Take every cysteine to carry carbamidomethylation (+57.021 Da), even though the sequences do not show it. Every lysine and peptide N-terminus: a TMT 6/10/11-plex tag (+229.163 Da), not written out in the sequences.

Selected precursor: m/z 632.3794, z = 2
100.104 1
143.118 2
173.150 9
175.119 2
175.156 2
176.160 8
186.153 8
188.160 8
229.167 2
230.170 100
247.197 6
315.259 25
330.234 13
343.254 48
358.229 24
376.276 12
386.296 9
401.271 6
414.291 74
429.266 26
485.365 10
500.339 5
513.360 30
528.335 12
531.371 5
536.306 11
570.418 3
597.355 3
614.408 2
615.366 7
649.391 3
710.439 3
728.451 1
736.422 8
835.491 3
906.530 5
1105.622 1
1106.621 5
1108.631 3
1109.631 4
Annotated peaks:
- 376.276: y1
- 536.306: y2
- 649.391: y3
- 736.422: y4
- 835.491: y5
- 906.530: y6
- 358.229: b1
- 429.266: b2
- 528.335: b3
- 615.366: b4
- 728.451: b5
- 597.355: b4-H2O
- 710.439: b5-H2O
- 330.234: a1
- 401.271: a2
- 500.339: a3
- 230.170: whole tag
Proposed peptides:
1. QAVSLCK [99%]
PTMs: only the fixed ones | Chemical formula: C49[13C]8H100N12[15N]2O15S | Calculated monoisotopic mass: 1262.7422 Da | Bonds covered: 6 of 6 | From protein: Acetyl-CoA carboxylase (EHUX00137_LOCUS42096, A0A7S3X210) | Protein positions: 389-395 | Protein's organism: Emiliania huxleyi | Neutral mass: 1262.744 Da | Order taken from the database: none

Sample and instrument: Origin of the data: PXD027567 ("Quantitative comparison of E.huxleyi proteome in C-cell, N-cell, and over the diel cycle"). The sample comes from Emiliania huxleyi. The digest was prepared with trypsin. MS instrument: Q Exactive HF | fragmentation: HCD.